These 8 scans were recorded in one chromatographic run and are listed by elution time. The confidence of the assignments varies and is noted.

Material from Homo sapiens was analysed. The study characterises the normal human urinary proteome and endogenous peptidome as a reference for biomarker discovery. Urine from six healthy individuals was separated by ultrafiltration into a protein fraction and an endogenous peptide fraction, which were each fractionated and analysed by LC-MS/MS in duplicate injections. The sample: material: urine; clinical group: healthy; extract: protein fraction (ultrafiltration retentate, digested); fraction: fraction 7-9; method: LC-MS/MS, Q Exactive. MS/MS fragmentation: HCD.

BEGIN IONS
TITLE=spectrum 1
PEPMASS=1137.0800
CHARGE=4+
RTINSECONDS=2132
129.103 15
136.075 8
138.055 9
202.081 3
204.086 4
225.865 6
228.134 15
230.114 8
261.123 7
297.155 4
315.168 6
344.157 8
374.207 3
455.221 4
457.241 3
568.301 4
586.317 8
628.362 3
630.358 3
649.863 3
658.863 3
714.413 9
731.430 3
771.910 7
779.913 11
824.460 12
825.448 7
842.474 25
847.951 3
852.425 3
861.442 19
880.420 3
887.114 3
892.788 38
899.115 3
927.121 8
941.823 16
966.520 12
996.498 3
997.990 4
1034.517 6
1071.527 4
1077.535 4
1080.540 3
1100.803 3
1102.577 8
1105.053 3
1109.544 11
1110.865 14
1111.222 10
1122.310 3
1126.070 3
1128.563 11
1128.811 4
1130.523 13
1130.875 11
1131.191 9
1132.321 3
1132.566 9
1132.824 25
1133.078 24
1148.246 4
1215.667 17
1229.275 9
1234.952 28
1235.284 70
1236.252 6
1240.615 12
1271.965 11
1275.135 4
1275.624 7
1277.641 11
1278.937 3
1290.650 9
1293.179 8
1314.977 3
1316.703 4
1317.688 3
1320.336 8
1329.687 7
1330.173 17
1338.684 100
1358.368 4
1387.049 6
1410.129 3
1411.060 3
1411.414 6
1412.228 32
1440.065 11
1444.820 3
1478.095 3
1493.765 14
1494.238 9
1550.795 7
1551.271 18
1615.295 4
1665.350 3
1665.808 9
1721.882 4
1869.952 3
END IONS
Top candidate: LNSASLKQPYITQN(+0.98)YFPVGTVVEYEC(+57.02)RPGYRREPSLSPK
Confidence in the match: tentative, 55%
Alternative assignments: LNSASLKQPYITQNYFPVGTVVEYEC(+57.02)RPGYRREPSLSPK at M+1 [doubtful, 25%]; LNSASLKQPYITQ(+0.98)NYFPVGTVVEYEC(+57.02)RPGYRREPSLSPK [doubtful, 10%]
Matched peaks for the first candidate:
ion	m/z
y6	628.362
y14+++	568.301
y16++	997.990
y21++	1240.615
y23++	1338.684
y23+++	892.788
y24++	1412.228
y24+++	941.823
y25++	1493.765
y26++	1551.271
y26+++	1034.517
y27++	1615.295
y28++	1665.808
y28+++	1110.865
y31+++	1235.284
y34+++	1358.368
y36+++	1411.060
y37+++	1440.065
y38+++	1478.095
b2	228.134
b3	315.168
b6	586.317
b7	714.413
b8	842.474
b10	1102.577
b11	1215.667
b12	1316.703
b12++	658.863
b16	1869.952
y1-H2O	129.103
y23-H2O++	1329.687
y23-NH3++	1330.173
b3-H2O	297.155
b5-H2O	455.221
b8-H2O	824.460
b8-NH3	825.448
b12-H2O++	649.863
p-H2O++++	1132.566
p-NH3++++	1132.824
internal NS	202.081
internal TQ	230.114
internal PY	261.123
internal PYI	374.207
immonium Y	136.075
p-NH3++++ isotope	1133.078

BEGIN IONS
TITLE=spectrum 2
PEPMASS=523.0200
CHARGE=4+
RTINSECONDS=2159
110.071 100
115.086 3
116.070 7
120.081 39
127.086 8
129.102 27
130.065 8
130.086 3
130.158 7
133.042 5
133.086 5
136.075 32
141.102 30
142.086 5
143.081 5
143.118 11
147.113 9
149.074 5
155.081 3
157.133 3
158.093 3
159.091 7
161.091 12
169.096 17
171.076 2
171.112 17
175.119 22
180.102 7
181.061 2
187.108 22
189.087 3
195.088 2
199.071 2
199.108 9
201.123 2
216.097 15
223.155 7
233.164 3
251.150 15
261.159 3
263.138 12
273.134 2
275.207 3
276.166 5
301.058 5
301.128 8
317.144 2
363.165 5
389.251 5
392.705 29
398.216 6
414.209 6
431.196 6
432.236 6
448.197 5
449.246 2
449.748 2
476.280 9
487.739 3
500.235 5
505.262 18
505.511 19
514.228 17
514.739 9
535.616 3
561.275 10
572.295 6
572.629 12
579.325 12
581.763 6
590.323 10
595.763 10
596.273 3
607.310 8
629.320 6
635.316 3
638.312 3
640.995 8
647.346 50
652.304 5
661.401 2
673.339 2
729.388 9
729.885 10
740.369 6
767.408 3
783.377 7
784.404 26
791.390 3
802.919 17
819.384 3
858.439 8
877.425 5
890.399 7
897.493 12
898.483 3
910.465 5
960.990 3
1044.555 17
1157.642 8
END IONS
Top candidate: APTSQFYHLFLHGNSLTR
Confidence in the match: confident, 99%
Intensity explained: 68%
Order taken from the database: S4-Q5
Matched peaks:
ion	m/z
y1	175.119
y2	276.166
y3	389.251
y4	476.280
y5	590.323
y6	647.346
y7	784.404
y7++	392.705
y8	897.493
y8++	449.246
y9	1044.555
y10	1157.642
y10++	579.325
y11+++	432.236
y12++	729.388
y13++	802.919
y13+++	535.616
y15++	910.465
y15+++	607.310
y16++	960.990
y16+++	640.995
y17+++	673.339
y17++++	505.262
b2	169.096
y1-NH3	158.093
y14-NH3++	858.439
b9-NH3++	514.739
a2	141.102
internal TS-CO	161.091
internal TS-H2O	171.076
internal PT-CO	171.112
internal TS	189.087
internal HG	195.088
internal PT	199.108
internal SL	201.123
internal SQ	216.097
internal HL-CO	223.155
internal LF-CO	233.164
internal HL	251.150
internal LF	261.159
internal YH-CO	273.134
internal YH	301.128
internal TSQ	317.144
internal SQF	363.165
internal HLF	398.216
internal FYH	448.197
immonium H	110.071
immonium F	120.081
immonium Y	136.075
y8++ isotope	449.748
y17++++ isotope	505.511
y12++ isotope	729.885

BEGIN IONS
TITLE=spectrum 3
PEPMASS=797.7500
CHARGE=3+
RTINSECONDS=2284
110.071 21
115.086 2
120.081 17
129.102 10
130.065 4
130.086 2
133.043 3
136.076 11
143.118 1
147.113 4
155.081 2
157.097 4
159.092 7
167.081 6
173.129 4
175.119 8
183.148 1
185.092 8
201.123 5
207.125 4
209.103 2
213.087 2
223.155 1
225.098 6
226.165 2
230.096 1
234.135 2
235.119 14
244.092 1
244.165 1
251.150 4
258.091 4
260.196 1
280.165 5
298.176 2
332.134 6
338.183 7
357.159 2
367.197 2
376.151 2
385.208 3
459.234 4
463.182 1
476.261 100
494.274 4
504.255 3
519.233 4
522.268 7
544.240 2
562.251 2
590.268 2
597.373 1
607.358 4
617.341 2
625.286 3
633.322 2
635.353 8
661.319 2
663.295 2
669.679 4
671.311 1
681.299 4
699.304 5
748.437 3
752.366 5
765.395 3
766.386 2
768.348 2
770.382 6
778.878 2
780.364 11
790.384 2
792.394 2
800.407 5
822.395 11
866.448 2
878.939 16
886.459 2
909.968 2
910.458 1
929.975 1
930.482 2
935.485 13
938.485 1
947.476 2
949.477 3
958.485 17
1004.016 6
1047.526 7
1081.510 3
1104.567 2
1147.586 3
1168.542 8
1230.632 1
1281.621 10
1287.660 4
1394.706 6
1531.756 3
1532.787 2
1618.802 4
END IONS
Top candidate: PSLSHLLSQYYGAGVARDPGFR
Confidence in the match: fairly confident, 90%
Intensity explained: 63%
Order taken from the database: Q9-Y10, Y11-D18, P19-F21
Matched peaks:
ion	m/z
y1	175.119
y4	476.261
y12++	633.322
y14++	778.878
y15++	822.395
y16++	878.939
y17++	935.485
y18++	1004.016
y19++	1047.526
y21++	1147.586
y21+++	765.395
b2	185.092
b3	298.176
b4	385.208
b5	522.268
b6	635.353
b7	748.437
b18++	958.485
y4-NH3	459.234
y7-H2O	800.407
b2-H2O	167.081
b3-H2O	280.165
b4-H2O	367.197
b5-H2O	504.255
b6-H2O	617.341
b18-H2O++	949.477
a2	157.097
a5	494.274
a6	607.358
internal PG	155.081
internal SL-CO	173.129
internal SL	201.123
internal DP	213.087
internal HL-CO	223.155
internal SH	225.098
internal HL	251.150
internal LSH	338.183
immonium H	110.071
immonium F	120.081
immonium Y	136.076

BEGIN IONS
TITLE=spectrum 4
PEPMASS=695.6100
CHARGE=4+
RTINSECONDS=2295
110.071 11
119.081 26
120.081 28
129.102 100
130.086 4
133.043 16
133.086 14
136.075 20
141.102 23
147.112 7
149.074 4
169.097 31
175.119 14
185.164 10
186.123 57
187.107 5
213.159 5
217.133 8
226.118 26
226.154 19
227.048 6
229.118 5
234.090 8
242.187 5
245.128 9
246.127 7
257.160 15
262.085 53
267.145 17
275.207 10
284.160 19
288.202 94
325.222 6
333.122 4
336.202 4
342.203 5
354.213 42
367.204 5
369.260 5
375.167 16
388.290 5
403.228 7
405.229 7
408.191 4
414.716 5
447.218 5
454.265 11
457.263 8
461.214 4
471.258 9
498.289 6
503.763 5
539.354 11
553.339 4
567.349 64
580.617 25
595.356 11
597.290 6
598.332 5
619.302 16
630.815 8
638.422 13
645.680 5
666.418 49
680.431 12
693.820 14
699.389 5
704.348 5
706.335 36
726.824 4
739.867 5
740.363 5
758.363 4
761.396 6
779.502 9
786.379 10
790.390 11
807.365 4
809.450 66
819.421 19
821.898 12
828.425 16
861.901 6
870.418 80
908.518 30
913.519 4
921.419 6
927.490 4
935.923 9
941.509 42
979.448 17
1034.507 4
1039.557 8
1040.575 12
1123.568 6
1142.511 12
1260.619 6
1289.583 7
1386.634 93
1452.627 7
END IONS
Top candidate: TC(+57.02)IPKVELVPAGKPFYC(+57.02)LSSEDLR
Confidence in the match: confident, 99%
Intensity explained: 66%
Order taken from the database: T1-C2, P4-V6, G12-K13, S20-E21
Matched peaks:
ion	m/z
y1	175.119
y2	288.202
y3	403.228
y5	619.302
y6	706.335
y7	819.421
y8	979.448
y9	1142.511
y10	1289.583
y11	1386.634
y11++	693.820
y13++	786.379
y14++	821.898
y15++	870.418
y15+++	580.617
b2	262.085
b3	375.167
b6	699.389
b7	828.425
b7++	414.716
b8	941.509
b8++	471.258
b9	1040.575
y15-NH3++	861.901
a2	234.090
a8	913.519
internal PA-CO	141.102
internal PA	169.097
internal LV-CO	185.164
internal GK	186.123
internal LV	213.159
internal PF-CO	217.133
internal PAG	226.118
internal PK	226.154
internal VE	229.118
internal PF	245.128
internal AGK	257.160
internal PKV	325.222
internal VEL	342.203
internal PAGK	354.213
internal PFY	408.191
internal PKVE	454.265
internal PKVEL	567.349
internal PAGKPF	598.332
internal PKVELV	666.418
immonium F	120.081
immonium C(cam)	133.043
immonium Y	136.075

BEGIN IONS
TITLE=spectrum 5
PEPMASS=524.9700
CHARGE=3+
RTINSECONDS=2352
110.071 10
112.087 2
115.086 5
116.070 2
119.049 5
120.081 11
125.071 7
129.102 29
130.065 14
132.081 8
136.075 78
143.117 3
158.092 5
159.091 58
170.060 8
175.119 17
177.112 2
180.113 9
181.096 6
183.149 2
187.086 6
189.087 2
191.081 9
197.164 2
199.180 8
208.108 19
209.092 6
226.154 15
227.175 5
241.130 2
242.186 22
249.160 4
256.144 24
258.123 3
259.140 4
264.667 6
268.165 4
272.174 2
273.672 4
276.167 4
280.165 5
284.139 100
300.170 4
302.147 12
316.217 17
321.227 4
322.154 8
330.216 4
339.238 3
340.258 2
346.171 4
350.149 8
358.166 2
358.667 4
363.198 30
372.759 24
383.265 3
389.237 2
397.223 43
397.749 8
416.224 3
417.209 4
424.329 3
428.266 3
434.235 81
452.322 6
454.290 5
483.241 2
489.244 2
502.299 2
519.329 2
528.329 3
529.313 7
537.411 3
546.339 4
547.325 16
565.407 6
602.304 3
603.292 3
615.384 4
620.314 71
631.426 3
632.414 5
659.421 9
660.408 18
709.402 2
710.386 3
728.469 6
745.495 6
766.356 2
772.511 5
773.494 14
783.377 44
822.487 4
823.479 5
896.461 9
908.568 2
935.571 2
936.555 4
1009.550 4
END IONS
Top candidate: QPPKLLIYWASTR
Confidence in the match: confident, 99%
Intensity explained: 58%
Order taken from the database: Q1-L5
Matched peaks:
ion	m/z
y1	175.119
y2	276.167
y3	363.198
y4	434.235
y5	620.314
y6	783.377
y7	896.461
y8	1009.550
y1-NH3	158.092
y2-NH3	259.140
y3-NH3	346.171
y4-H2O	416.224
y4-NH3	417.209
y5-H2O	602.304
y5-NH3	603.292
y5-NH3++	302.147
y6-NH3	766.356
b2-H2O	208.108
b2-NH3	209.092
b5-H2O	546.339
b5-NH3	547.325
b5-H2O++	273.672
b6-H2O	659.421
b6-NH3	660.408
b6-H2O++	330.216
b7-H2O	772.511
b7-NH3	773.494
b8-H2O	935.571
b8-NH3	936.555
internal ST	189.087
internal LL-CO	199.180
internal PK	226.154
internal LL	227.175
internal KL	242.186
internal WA	258.123
internal YW-CO	322.154
internal PKL	339.238
internal LLI	340.258
internal YW	350.149
internal PKLL	452.322
internal PKLLI	565.407
internal PKLLIY	728.469
immonium R-NH3	112.087
immonium Y	136.075
immonium W	159.091

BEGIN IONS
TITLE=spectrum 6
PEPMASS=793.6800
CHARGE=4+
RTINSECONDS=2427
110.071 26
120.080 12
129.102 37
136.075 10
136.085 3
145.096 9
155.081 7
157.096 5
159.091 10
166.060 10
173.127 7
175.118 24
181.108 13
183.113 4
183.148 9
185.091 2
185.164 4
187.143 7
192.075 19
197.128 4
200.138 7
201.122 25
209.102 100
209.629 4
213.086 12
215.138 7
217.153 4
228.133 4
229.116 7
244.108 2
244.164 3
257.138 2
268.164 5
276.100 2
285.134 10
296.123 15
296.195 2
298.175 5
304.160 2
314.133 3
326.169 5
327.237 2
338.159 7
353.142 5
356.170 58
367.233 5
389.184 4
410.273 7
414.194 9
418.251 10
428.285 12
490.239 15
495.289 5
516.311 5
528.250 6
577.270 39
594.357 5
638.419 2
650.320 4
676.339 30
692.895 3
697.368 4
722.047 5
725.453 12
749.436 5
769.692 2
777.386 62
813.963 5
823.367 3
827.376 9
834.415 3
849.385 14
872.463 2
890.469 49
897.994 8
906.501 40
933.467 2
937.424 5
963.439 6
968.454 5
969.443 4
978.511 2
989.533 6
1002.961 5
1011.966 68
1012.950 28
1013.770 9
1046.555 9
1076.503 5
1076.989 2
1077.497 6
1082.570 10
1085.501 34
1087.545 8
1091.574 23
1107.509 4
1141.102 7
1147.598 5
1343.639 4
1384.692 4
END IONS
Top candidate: KVVTPLSPPTNLHLEANPDTGVLTVSWER at M+1
Confidence in the match: fairly confident, 90%
Intensity explained: 37%
Order taken from the database: K1-V3, P5-L6, P8-H13, A16-N17, P18-D19
Matched peaks:
ion	m/z
y1	175.118
y2	304.160
y3	490.239
y4	577.270
y5	676.339
y6	777.386
y7	890.469
y8	989.533
y9	1046.555
y10	1147.598
b3	327.237
b4	428.285
b6	638.419
b7	725.453
b13++	692.895
b14++	749.436
b15++	813.963
b17++	906.501
b21++	1091.574
b22++	1141.102
y7-H2O	872.463
b4-H2O	410.273
b17-NH3++	897.994
b21-H2O++	1082.570
internal PDT-H2O	296.123
internal VTP	298.175
internal PDT	314.133
immonium H	110.071
immonium W	159.091

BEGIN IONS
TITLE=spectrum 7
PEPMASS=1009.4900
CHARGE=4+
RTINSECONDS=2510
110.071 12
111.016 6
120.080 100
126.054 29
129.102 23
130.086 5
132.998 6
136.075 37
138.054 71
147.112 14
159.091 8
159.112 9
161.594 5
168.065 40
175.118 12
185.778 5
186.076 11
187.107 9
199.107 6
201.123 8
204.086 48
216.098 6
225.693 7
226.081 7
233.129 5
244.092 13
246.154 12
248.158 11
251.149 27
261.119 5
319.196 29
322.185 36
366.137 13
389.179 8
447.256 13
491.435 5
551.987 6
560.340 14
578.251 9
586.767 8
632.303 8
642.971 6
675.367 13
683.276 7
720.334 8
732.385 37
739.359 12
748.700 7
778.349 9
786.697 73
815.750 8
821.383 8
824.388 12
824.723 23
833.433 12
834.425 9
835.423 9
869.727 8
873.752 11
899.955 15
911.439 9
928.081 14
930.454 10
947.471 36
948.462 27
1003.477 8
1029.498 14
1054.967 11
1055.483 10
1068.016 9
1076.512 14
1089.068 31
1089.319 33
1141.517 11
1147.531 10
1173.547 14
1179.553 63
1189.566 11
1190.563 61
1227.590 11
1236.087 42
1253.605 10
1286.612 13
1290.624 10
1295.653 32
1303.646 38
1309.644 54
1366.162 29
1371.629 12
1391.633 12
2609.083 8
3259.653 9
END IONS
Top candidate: LHSDQDRGDGSLKYILSGDGAGDLFIINENTGDIQATK at M+1
Confidence in the match: fairly confident, 90%
Intensity explained: 54%
Order taken from the database: L1-H2, S3-L16, S17-D19, G20-D23
Matched peaks:
ion	m/z
y1	147.112
y2	248.158
y3	319.196
y4	447.256
y5	560.340
y6	675.367
y7	732.385
y8	833.433
y9	947.471
y10	1076.512
y11	1190.563
y12	1303.646
b2	251.149
b16++	899.955
b19++	1029.498
b23++	1179.553
b23+++	786.697
b24++	1236.087
b24+++	824.388
b25++	1309.644
b26++	1366.162
y1-H2O	129.102
y1-NH3	130.086
y9-NH3	930.454
y11-NH3	1173.547
y12-NH3	1286.612
b14-NH3++	778.349
b24-NH3++	1227.590
internal SL	201.123
internal NT	216.098
internal DQ	244.092
immonium H	110.071
immonium F	120.080
immonium Y	136.075
b24+++ isotope	824.723

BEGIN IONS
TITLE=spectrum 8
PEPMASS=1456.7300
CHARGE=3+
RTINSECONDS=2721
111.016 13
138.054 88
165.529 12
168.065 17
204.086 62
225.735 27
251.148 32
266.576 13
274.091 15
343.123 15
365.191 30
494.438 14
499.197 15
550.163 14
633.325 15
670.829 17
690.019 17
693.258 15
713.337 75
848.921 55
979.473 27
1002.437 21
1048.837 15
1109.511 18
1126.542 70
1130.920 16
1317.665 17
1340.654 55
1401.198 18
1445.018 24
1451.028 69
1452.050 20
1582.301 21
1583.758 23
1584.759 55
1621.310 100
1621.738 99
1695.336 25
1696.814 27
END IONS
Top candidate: LHNLNSNWFPAGSKPFIYQEVIDLGGEPIKSSDYFGNGR at M+1
Confidence in the match: fairly confident, 90%
Intensity explained: 49%
Order taken from the database: L1-H2, L4-W8, P10-K14, P15-D23, G25-E27, P28-K30, S31-D33, Y34-R39
Matched peaks:
ion	m/z
y6	713.337
y9	1002.437
y12	1340.654
y12++	670.829
y15	1583.758
y16	1696.814
y16++	848.921
y25++	1401.198
y30++	1621.310
b2	251.148
b3	365.191
b8	979.473
b9	1126.542
b9-NH3	1109.511
y15 isotope	1584.759